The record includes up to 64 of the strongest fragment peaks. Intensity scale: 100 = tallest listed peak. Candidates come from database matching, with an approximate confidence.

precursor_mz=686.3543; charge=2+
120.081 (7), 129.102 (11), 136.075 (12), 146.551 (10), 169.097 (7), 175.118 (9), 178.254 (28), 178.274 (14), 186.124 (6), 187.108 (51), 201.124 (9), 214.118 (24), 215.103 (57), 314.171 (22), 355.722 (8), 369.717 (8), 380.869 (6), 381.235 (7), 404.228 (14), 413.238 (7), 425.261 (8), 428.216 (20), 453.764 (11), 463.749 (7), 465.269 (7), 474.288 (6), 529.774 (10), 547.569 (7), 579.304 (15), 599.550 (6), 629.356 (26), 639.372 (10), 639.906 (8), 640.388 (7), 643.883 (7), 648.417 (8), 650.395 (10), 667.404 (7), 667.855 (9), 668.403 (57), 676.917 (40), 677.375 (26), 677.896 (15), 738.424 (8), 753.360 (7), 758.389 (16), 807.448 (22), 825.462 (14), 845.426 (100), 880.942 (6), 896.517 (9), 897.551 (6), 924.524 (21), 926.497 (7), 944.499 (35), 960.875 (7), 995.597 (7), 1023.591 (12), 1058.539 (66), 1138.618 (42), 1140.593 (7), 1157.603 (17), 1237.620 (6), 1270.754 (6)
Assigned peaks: y1 +R 175.118, y3 +HL 425.261, y5 +GF 629.356, y6 +E 758.389, y7 +S 845.426, y8 +V 944.499, y9 +N 1058.539, y9²⁺ 529.774, y10 +V 1157.603, y10²⁺ 579.304, b2 +DV 215.103, b3 +V 314.171, b4 +N 428.216, y8-H2O 926.497, y8-H2O²⁺ 463.749, y10-NH3 1140.593, a2 187.108, int. VN-CO 186.124, int. VN 214.118, immonium F 120.081
Sequence: DVVNVSEGFHLR (prob. 99%)
Modifications: none; Chemical formula: C60H94N18O19; Theoretical neutral mass: 1370.6943 Da; Mass error: -0.2 ppm; Explained intensity: 48%; Source protein: Nucleosome-remodeling factor subunit BPTF (BPTF, Q12830); Stretches of unproven order: D1-V2, G8-F9, H10-L11

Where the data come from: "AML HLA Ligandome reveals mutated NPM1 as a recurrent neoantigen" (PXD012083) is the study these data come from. The analysed material came from Homo sapiens. Experimental condition: clinical group: acute myeloid leukemia; extract: HLA-bound peptides (immunoprecipitation). Keep in mind that nobody digested this sample with a protease before measuring it. The spectra were recorded with HCD fragmentation.